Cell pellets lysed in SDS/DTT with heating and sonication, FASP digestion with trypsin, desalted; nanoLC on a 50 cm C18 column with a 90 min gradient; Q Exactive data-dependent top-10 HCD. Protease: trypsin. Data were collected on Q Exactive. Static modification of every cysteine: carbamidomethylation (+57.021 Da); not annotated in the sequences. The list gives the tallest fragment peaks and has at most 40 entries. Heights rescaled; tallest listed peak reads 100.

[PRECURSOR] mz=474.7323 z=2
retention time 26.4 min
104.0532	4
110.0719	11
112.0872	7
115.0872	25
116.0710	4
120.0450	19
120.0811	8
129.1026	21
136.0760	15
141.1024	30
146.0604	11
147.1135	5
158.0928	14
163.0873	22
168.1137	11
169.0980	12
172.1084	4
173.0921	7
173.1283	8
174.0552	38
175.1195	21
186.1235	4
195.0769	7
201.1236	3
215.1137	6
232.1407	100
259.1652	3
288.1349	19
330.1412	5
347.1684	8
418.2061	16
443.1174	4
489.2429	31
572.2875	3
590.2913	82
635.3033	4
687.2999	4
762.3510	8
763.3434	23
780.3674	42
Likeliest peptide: APW(kyn)TAADGR
Certainty: fairly confident, 90%
Other contenders: none
Modified residues: oxidation to kynurenine on W3 | Mass error: +4.2 ppm | Explained intensity: 65% | Bonds covered: 7 of 8 | Observed mass: 947.450 Da | Stretches of unproven order: A1-P2
Annotation: 112.0872: immonium R-NH3, 141.1024: a2, 158.0928: y1-NH3, 169.0980: b2, 173.0921: internal-TA, 175.1195: y1, 215.1137: y2-NH3, 232.1407: y2, 288.1349: internal-PW(kyn), 330.1412: y3-NH3, 347.1684: y3, 418.2061: y4, 489.2429: y5, 590.2913: y6, 762.3510: y7-H2O, 763.3434: y7-NH3, 780.3674: y7